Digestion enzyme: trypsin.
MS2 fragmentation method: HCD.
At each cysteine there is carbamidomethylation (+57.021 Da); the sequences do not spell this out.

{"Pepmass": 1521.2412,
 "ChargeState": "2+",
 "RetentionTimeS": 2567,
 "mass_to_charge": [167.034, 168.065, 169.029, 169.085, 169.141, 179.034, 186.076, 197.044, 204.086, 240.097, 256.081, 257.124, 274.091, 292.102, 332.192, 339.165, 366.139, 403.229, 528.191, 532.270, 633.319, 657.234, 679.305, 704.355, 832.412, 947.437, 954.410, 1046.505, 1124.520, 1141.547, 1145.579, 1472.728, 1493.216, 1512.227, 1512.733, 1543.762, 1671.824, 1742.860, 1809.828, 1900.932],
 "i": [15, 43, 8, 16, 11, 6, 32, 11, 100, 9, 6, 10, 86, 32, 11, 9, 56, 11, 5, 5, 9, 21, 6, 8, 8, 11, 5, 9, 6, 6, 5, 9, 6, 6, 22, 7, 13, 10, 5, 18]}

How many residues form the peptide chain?
31 residues long.

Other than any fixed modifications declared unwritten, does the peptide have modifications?
No, none.

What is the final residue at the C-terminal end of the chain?
K, lysine.

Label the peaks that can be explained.
332.192 is y3 +GQK | 403.229 is y4 +A | 532.270 is y5 +E | 633.319 is y6 +T | 704.355 is y7 +A | 832.412 is y8 +Q | 947.437 is y9 +D | 1046.505 is y10 +V | 1145.579 is y11 +V | 1472.728 is y14 +AQQ | 1543.762 is y15 +A | 1671.824 is y17 +GA | 1742.860 is y18 +A | 1900.932 is y20 +SA | 257.124 is b2 +QQ | 1141.547 is b11 | 240.097 is b2-NH3 | 339.165 is b3-NH3 | 954.410 is b9-NH3 | 1124.520 is b11-NH3 | 1512.227 is p-H2O²⁺ | 1512.733 is p-NH3²⁺

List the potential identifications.
QQVEGTAQEAVSAAGAAAQQVVDQATEAGQK
Assignment confidence: secure, 99%